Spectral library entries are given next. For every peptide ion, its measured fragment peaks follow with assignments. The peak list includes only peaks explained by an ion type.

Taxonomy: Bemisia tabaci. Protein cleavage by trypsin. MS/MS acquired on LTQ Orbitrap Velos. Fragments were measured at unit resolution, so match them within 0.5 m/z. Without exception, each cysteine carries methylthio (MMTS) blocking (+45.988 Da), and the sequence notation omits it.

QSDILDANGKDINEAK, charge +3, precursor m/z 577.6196
218.14 57 (y2)
494.77 52 (y9 2+)
530.37 522 (y10 2+)
571.57 170 (prec-H2O 3+)
587.95 445 (y11 2+)
644.47 999 (y12 2+)
654.30 243 (b6-H2O)
689.32 63 (y6)
700.65 95 (y13 2+)
725.35 34 (b7-H2O)
748.49 154 (b14-H2O 2+)
758.47 203 (y14 2+)
857.48 120 (b8)
Probability: 90%

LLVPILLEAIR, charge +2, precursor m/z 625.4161
199.17 52 (a2)
227.24 151 (b2)
326.56 145 (b3)
463.01 450 (y8 2+)
488.29 40 (y4)
512.46 233 (y9 2+)
536.38 15 (b5)
601.36 46 (y5)
602.43 13 (y5 13C)
649.42 29 (b6)
714.53 44 (y6)
715.49 16 (y6 13C)
762.53 28 (b7)
891.56 12 (b8)
924.56 999 (y8)
925.53 305 (y8 13C)
962.54 28 (b9)
1023.49 118 (y9)
1024.51 47 (y9 13C)
Probability: 99%

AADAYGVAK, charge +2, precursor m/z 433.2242
143.05 122 (b2)
218.17 37 (y2)
258.25 80 (b3)
397.76 28 (y8 2+)
424.55 196 (prec-H2O 2+)
492.23 75 (b5)
493.27 15 (b5 13C)
537.28 262 (y5)
538.26 38 (y5 13C)
608.31 178 (y6)
609.33 31 (y6 13C)
648.33 65 (b7)
649.40 11 (b7 13C)
719.35 38 (b8)
723.36 999 (y7)
724.34 207 (y7 13C)
794.35 28 (y8)
795.47 13 (y8 13C)
Probability: 99%

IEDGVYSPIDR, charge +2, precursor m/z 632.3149
215.12 31 (a2)
496.27 50 (b5-H2O)
500.30 180 (y4)
514.21 270 (b5)
515.21 42 (b5 13C)
587.27 361 (y5)
588.33 102 (y5 13C)
623.44 214 (prec-H2O 2+)
649.29 31 (a6)
659.37 23 (b6-H2O)
677.28 122 (b6)
678.24 42 (b6 13C)
750.36 999 (y6)
751.35 261 (y6 13C)
764.27 53 (b7)
849.36 38 (y7)
906.35 95 (y8)
907.34 42 (y8 13C)
1021.33 299 (y9)
1022.32 149 (y9 13C)
Probability: 99%